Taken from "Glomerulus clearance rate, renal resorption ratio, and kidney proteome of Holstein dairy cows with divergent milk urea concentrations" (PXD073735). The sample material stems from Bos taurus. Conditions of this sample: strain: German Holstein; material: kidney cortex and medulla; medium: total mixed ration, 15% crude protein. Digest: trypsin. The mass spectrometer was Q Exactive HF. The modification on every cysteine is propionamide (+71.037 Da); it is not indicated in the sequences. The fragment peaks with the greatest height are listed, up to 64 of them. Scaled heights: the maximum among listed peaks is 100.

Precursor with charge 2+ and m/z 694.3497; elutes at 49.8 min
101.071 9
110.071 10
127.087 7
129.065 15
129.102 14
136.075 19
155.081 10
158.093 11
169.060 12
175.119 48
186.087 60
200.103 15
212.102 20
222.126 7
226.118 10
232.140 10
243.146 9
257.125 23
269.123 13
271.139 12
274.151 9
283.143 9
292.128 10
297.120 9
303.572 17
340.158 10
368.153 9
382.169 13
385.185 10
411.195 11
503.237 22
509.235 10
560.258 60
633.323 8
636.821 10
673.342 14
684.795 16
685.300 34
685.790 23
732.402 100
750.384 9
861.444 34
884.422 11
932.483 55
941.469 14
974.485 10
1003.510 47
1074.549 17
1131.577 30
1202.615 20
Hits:
#1 GQAGAAAEPAEFIR (99%)
PTMs: none
Formula: C60H94N18O20
Error: -3.1 ppm
Intensity explained: 54%
Bond coverage: 8 of 13
Source protein: Tetratricopeptide repeat protein 9A (TTC9, G3MZ59)
Position in protein: 50-63
Observed mass: 1386.685 Da
Identified fragments:
101.071 9 immonium Q
110.071 10 unknown
127.087 7 unknown
129.065 15 AG internal
129.102 14 unknown
136.075 19 unknown
155.081 10 unknown
158.093 11 a2
169.060 12 b2-NH3
175.119 48 y1
186.087 60 b2
200.103 15 QA internal
212.102 20 unknown
222.126 7 unknown
226.118 10 unknown
232.140 10 unknown
243.146 9 unknown
257.125 23 b3
269.123 13 unknown
271.139 12 AGAA internal
274.151 9 unknown
283.143 9 unknown
292.128 10 unknown
297.120 9 b4-NH3
303.572 17 unknown
340.158 10 unknown
368.153 9 b5-NH3
382.169 13 unknown
385.185 10 b5
411.195 11 unknown
503.237 22 unknown
509.235 10 unknown
560.258 60 unknown
633.323 8 unknown
636.821 10 unknown
673.342 14 unknown
684.795 16 unknown
685.300 34 unknown
685.790 23 unknown
732.402 100 y6
750.384 9 unknown
861.444 34 y7
884.422 11 unknown
932.483 55 y8
941.469 14 unknown
974.485 10 unknown
1003.510 47 y9
1074.549 17 y10
1131.577 30 y11
1202.615 20 y12